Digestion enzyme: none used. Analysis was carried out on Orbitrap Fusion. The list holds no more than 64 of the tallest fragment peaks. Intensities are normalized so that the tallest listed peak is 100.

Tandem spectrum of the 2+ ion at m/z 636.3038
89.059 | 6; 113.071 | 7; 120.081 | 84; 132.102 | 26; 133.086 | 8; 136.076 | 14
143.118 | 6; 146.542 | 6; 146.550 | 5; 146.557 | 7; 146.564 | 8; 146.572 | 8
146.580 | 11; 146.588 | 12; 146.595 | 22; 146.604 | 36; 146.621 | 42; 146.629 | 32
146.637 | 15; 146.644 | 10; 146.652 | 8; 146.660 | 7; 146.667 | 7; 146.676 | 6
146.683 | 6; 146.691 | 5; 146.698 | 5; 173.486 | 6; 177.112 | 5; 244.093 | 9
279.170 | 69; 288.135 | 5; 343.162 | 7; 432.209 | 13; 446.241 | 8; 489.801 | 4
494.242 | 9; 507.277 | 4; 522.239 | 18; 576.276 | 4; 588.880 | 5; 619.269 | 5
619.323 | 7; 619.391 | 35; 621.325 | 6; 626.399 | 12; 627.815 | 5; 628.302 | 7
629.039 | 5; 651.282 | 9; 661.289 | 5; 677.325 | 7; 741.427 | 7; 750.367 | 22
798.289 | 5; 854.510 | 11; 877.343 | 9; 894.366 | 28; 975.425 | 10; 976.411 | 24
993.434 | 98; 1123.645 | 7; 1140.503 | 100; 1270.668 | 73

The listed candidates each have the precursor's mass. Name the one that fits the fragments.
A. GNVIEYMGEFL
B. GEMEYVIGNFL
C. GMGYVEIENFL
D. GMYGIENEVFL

Choice D (GMYGIENEVFL). For the b and y ions, the match counts are 4 for A, 4 for B, 4 for C and 10 for D.

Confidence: confident
Peaks accounted for: 1140.503 is b10, 993.434 is b9, 120.081 is immonium F, 279.170 is y2, 894.366 is b8, 132.102 is y1, 976.411 is b9-NH3, 750.367 is y6, 522.239 is b5, 136.076 is immonium Y, 975.425 is b9-H2O, 244.093 is internal EN, 651.282 is b6, 877.343 is b8-NH3, 494.242 is a5, 343.162 is internal NEV, 621.325 is y5, 507.277 is y4